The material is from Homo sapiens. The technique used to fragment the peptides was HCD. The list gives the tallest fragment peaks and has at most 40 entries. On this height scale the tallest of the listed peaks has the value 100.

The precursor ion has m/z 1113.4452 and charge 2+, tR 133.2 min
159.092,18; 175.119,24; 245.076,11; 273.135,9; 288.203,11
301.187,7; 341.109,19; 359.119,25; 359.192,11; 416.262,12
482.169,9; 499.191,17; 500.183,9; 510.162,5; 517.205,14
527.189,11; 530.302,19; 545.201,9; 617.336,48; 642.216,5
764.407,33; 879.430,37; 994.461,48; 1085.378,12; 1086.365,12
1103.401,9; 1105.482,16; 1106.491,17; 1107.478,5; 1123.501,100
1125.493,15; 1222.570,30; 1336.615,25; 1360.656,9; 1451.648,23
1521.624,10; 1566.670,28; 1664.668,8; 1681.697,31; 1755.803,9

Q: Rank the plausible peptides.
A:
* EDNWDDDNVEDDFSNQLR - 99%

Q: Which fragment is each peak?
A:
* 1123.501 = y9
* 617.336 = y5
* 994.461 = y8
* 879.430 = y7
* 764.407 = y6
* 1681.697 = y14
* 1222.570 = y10
* 1566.670 = y13
* 1336.615 = y11
* 359.119 = b3
* 175.119 = y1
* 1451.648 = y12
* 530.302 = y4
* 341.109 = b3-H2O
* 159.092 = immonium W
* 1106.491 = y9-H2O isotope
* 1105.482 = y9-H2O
* 517.205 = a4
* 1086.365 = b9-NH3
* 1085.378 = b9-H2O
* 416.262 = y3
* 527.189 = b4-H2O
* 288.203 = y2
* 245.076 = b2
* 1103.401 = b9
* 545.201 = b4
* 1664.668 = y14-NH3
* 642.216 = b5-H2O

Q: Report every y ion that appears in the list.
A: y1, y2, y3, y4, y5, y6, y7, y8, y9, y10, y11, y12, y13 and y14.

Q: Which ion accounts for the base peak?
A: The signal at m/z 1123.501 is annotated y9: the last 9 residues (EDDFSNQLR), charge 1+.